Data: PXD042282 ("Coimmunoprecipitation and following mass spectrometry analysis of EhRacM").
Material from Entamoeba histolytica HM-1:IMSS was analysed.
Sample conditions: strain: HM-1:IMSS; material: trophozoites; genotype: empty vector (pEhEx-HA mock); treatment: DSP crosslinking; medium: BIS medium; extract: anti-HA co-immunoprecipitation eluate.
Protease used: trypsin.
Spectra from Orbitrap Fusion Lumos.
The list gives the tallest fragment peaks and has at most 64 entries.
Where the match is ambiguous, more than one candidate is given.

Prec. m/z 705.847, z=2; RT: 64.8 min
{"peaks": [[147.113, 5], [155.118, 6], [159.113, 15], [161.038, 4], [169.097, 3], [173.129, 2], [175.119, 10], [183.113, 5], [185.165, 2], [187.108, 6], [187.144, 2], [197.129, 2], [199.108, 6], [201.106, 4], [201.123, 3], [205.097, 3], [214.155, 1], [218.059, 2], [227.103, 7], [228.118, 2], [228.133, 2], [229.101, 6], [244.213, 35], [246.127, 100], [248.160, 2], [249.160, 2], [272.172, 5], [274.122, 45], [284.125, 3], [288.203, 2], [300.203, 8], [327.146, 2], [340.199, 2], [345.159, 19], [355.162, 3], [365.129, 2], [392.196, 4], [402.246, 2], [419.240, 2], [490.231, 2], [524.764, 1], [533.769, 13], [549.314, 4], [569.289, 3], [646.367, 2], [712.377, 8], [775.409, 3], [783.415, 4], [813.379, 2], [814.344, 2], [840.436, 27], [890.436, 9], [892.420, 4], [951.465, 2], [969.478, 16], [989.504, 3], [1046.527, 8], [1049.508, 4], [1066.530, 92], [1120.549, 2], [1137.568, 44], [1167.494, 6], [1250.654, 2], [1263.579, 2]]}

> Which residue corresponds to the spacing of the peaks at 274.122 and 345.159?
Observed difference: 71.037. Matching residue: alanine (A). Residue mass: 71.037.

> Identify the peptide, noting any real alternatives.
C[+57.0215]IAPEGAYFNLR
Probability correct: 99%

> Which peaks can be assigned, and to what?
175.12  y1
288.20  y2
402.25  y3
549.31  y4
712.38  y5
783.42  y6
840.44  y7
969.48  y8
1066.53  y9
533.77  y9^2
1137.57  y10
569.29  y10^2
1250.65  y11
274.12  b2
345.16  b3
951.47  y8-H2O
1049.51  y9-NH3
524.76  y9-H2O^2
1120.55  y10-NH3
327.15  b3-H2O
246.13  a2
169.10  int AP
199.11  int PE-CO
227.10  int PE
228.13  int NL
284.13  int PEG
355.16  int APEG
Probable co-eluting peptide: FGC[+57.0215]GVDENLFPR/2 at m/z 705.83, with b2 205.10, y2 272.17, b3 365.13, y3 419.24, y5 646.37, y6 775.41, y7 890.44, y8 989.50, y9 1046.53, y11 1263.58